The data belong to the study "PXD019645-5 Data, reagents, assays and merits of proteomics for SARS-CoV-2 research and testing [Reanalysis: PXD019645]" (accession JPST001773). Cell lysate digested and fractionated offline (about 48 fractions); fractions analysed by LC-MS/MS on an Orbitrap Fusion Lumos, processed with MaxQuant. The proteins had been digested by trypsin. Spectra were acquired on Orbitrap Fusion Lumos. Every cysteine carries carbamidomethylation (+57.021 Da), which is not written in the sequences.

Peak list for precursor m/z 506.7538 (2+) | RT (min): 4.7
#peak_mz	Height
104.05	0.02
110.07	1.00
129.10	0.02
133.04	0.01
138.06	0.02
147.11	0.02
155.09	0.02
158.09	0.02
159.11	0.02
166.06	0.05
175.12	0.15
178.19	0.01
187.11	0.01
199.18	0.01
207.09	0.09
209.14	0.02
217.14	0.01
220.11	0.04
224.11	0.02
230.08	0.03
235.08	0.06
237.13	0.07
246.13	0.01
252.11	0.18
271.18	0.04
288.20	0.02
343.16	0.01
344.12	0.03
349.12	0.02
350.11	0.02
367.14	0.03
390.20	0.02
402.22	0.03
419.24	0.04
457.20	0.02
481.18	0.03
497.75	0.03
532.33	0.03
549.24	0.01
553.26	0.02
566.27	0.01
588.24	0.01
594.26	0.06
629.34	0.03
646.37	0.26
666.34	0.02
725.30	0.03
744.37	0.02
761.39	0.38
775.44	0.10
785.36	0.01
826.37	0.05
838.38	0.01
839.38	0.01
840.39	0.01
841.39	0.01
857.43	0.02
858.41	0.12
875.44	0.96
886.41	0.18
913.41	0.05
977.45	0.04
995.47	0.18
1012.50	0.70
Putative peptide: HNDNIMLR, 99%
Monoisotopic mass: 1011.4920 Da | Error: +1.0 ppm | Matched intensity: 79% | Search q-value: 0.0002 | Neutral mass: 1011.493 Da | Stretches of unproven order: none
Marked peaks: 175.12: y1, 288.20: y2, 419.24: y3, 532.33: y4, 646.37: y5, 761.39: y6, 875.44: y7, 252.11: b2, 367.14: b3, 481.18: b4, 594.26: b5, 725.30: b6, 838.38: b7, 158.09: y1-NH3, 271.18: y2-NH3, 402.22: y3-NH3, 629.34: y5-NH3, 744.37: y6-NH3, 857.43: y7-H2O, 858.41: y7-NH3, 235.08: b2-NH3, 349.12: b3-H2O, 350.11: b3-NH3, 224.11: a2, 566.27: a5, 497.75: precursor-H2O++, 1012.50: precursor, 230.08: int. ND, 344.12: int. NDN, 457.20: int. NDNI, 104.05: imm(M), 110.07: imm(H), 839.38: b7 13C